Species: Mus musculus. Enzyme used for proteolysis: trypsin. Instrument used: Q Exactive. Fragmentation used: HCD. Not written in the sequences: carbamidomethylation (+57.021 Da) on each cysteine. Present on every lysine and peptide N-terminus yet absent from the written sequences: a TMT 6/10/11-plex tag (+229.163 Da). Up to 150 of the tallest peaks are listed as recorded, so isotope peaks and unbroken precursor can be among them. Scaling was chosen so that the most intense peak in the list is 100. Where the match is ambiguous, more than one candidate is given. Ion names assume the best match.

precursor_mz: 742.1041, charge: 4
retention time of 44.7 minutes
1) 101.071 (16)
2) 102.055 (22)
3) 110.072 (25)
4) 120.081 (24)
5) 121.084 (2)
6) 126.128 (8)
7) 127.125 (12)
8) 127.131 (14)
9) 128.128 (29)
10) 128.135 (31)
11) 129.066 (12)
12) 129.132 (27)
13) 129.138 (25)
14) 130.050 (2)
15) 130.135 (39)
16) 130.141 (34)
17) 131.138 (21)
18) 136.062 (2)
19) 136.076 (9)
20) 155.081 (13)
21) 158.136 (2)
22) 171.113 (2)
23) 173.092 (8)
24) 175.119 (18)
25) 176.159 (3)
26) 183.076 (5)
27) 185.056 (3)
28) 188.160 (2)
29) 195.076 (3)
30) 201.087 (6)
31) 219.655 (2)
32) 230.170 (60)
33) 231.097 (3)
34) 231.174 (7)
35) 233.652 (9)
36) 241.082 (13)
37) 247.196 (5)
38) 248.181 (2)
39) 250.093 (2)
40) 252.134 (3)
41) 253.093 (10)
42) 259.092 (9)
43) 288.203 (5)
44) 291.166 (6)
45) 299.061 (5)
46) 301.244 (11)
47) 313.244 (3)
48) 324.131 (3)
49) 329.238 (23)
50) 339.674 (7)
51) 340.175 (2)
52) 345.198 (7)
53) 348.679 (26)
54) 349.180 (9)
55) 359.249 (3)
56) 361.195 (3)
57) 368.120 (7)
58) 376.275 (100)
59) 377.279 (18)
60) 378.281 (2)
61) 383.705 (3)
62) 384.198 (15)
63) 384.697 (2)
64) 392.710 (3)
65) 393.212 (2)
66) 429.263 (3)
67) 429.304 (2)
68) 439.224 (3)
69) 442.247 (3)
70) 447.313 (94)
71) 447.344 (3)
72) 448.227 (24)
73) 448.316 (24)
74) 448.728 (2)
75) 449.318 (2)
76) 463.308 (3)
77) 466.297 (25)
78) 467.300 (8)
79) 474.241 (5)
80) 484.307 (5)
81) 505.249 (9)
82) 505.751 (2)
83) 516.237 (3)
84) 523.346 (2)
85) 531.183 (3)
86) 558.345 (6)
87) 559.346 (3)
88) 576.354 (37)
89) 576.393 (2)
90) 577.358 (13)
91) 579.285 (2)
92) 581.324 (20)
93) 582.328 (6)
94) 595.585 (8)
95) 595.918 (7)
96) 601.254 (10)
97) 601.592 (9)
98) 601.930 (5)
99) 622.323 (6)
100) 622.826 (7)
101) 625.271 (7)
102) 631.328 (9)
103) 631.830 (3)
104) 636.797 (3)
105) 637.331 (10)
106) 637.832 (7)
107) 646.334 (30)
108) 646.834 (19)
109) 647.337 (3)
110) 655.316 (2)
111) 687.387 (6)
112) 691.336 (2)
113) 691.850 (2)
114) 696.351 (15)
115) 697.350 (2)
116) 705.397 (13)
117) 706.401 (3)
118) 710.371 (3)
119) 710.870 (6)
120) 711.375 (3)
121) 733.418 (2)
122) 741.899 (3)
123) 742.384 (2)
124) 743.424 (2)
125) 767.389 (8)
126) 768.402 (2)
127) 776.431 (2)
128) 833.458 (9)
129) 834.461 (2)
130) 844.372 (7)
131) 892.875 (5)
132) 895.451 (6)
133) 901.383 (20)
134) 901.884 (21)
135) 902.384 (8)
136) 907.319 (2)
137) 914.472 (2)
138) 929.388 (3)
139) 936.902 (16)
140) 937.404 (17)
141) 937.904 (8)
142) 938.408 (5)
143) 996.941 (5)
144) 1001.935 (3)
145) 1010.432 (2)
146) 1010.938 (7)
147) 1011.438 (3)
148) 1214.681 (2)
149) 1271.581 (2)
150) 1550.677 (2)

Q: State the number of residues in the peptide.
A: Its length is 22 residues.

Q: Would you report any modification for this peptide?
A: Yes, namely deamidation on N3.

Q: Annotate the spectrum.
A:
376.28 → y1 +K
447.31 → y2 +A
576.35 → y3 +E
705.40 → y4 +E
776.43 → y5 +A
833.46 → y6 +G
329.24 → b1 +V
466.30 → b2 +H
233.65 → b2++
581.32 → b3 +N(+0.98)
291.17 → b3++
696.35 → b4 +D
348.68 → b4++
767.39 → b5 +A
384.20 → b5++
895.45 → b6 +Q
448.23 → b6++
505.25 → b7++ +N
1271.58 → b9 +FD
901.38 → b13++
601.25 → b13+++
936.90 → b14++ +A
1010.43 → b15++ +F
359.25 → y1-NH3
429.30 → y2-H2O
558.35 → y3-H2O
687.39 → y4-H2O
339.67 → b4-H2O++
439.22 → b6-H2O++
892.88 → b13-NH3++
301.24 → a1
129.07 → internal-GA
171.11 → internal-LG
173.09 → internal-AE-CO
183.08 → internal-AE-H2O
201.09 → internal-AE
231.10 → internal-EE-CO
241.08 → internal-EE-H2O
253.09 → internal-HN(+0.98)
259.09 → internal-EE
324.13 → internal-HDA
368.12 → internal-HN(+0.98)D
531.18 → internal-DYDH
101.07 → Imm-Q
102.06 → Imm-E
110.07 → Imm-H
120.08 → Imm-F
136.08 → Imm-Y
230.17 → intact tag
126.13 → tag reporter
127.13 → tag reporter
127.13 → tag reporter
128.13 → tag reporter
128.14 → tag reporter
129.13 → tag reporter
129.14 → tag reporter
130.14 → tag reporter
130.14 → tag reporter
131.14 → tag reporter
121.08 → Imm-F 13C
231.17 → intact tag 13C
340.18 → b4-H2O++ 13C
349.18 → b4++ 13C
377.28 → y1 13C
378.28 → y1 13C2
384.70 → b5++ 13C
448.32 → y2 13C
448.73 → b6++ 13C
449.32 → y2 13C2
467.30 → b2 13C
505.75 → b7++ 13C
559.35 → y3-H2O 13C
577.36 → y3 13C
582.33 → b3 13C
601.59 → b13+++ 13C
601.93 → b13+++ 13C2
697.35 → b4 13C
706.40 → y4 13C
834.46 → y6 13C
901.88 → b13++ 13C
902.38 → b13++ 13C2
937.40 → b14++ 13C
937.90 → b14++ 13C2
938.41 → b14++ 13C3

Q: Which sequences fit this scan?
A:
#1 VHN(+0.98)DAQNFDYDHDAFLGAEEAK	99%

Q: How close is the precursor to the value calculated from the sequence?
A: We calculate m/z 742.1056, so the error is -2.0 ppm.